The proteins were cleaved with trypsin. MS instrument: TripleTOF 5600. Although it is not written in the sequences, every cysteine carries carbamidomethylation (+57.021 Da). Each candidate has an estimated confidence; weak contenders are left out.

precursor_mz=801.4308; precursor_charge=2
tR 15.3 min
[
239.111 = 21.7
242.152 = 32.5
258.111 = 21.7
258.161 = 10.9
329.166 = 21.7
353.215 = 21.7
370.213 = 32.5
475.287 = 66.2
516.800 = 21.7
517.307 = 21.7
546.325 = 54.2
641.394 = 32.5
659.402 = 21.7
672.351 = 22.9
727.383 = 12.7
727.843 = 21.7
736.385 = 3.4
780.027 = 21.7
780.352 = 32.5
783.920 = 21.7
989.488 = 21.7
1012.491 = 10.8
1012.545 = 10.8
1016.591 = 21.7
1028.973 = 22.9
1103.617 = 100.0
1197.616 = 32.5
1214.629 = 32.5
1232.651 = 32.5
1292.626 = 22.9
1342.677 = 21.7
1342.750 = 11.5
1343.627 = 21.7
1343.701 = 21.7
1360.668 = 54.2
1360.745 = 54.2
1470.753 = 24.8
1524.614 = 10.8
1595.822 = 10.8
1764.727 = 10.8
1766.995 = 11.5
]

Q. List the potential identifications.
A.
1) LQQESNDKIASLQK - 99%

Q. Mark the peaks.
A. 242.152 is b2, 258.111 is internal-QE, 370.213 is b3, 475.287 is y4, 546.325 is y5, 641.394 is y6-H2O, 659.402 is y6, 672.351 is y12-NH3 2+, 736.385 is y13-NH3 2+, 1016.591 is y9, 1103.617 is y10, 1214.629 is y11-H2O, 1232.651 is y11, 1342.677 is y12-H2O, 1343.701 is y12-NH3, 1470.753 is y13-H2O

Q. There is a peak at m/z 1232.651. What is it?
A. The peak at m/z 1232.651 is assigned to y11, which represents the last 11 residues (ESNDKIASLQK), charge 1+.

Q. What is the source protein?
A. Si:ch211-14a17.10 (A0A8C1IGV3), residues 914 to 927 (not unique: other genes encoding it, 5).

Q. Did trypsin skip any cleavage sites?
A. n = 1; after K8.

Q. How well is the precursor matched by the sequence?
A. The calculated value is m/z 801.4283, and the resulting error is +3.1 ppm.